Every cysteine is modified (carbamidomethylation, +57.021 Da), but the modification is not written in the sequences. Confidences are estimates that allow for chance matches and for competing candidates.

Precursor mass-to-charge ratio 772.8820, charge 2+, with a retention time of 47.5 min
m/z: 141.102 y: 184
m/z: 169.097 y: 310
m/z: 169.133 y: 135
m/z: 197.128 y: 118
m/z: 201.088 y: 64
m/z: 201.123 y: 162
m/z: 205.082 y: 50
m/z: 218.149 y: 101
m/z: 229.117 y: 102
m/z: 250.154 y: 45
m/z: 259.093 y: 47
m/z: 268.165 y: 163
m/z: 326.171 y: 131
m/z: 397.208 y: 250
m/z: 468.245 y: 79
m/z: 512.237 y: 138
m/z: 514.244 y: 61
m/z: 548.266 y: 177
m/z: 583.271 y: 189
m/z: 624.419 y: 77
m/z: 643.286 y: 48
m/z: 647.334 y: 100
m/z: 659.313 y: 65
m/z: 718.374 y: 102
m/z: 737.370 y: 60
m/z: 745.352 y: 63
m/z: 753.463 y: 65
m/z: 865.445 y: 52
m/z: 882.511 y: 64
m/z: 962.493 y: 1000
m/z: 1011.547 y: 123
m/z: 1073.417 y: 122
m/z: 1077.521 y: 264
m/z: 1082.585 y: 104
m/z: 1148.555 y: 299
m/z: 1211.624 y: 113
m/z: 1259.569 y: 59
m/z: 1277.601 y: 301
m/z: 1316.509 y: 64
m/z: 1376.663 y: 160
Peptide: APVEADPFAVNTDAK
Chance of being right: 99%
Modified residues: none
Chemical formula: C68H105N17O24
Precursor mass error: -1.5 ppm
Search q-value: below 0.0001
Source protein: EDE1 protein (SMACR_08160, A0A8S8ZCT8)
Protein positions: 905-919
Taxon: Sordaria macrospora
Specificity: one end was not made by the enzyme
Residues whose order the peaks leave open: N11-D13, A14-K15
Fragment ions: 141.102 [a2], 169.097 [b2], 169.133 [int(PV-CO)], 197.128 [int(PV)], 201.088 [int(EA)], 201.123 [y2-NH3], 218.149 [y2], 229.117 [int(VE)], 250.154 [b3-H2O], 268.165 [b3], 326.171 [int(PVE)], 397.208 [b4], 468.245 [b5], 512.237 [int(PVEAD)], 548.266 [y5], 583.271 [b6], 647.334 [y6], 718.374 [y7], 737.370 [y14^2], 865.445 [y8], 962.493 [y9], 1077.521 [y10], 1148.555 [y11], 1277.601 [y12], 1376.663 [y13]

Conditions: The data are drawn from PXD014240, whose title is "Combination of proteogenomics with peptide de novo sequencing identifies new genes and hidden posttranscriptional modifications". Sample species: Sordaria macrospora. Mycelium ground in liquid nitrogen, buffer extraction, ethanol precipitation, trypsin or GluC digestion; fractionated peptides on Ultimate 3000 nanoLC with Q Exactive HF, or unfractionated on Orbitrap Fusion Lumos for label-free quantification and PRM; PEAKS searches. Sample conditions: strain: R19027 (wild type); genotype: wild type; genome: PRJNA391581; material: mycelium; time: 7 days; medium: BMM liquid medium; method: trypsin digestion, pH 8. Digestion protease: trypsin.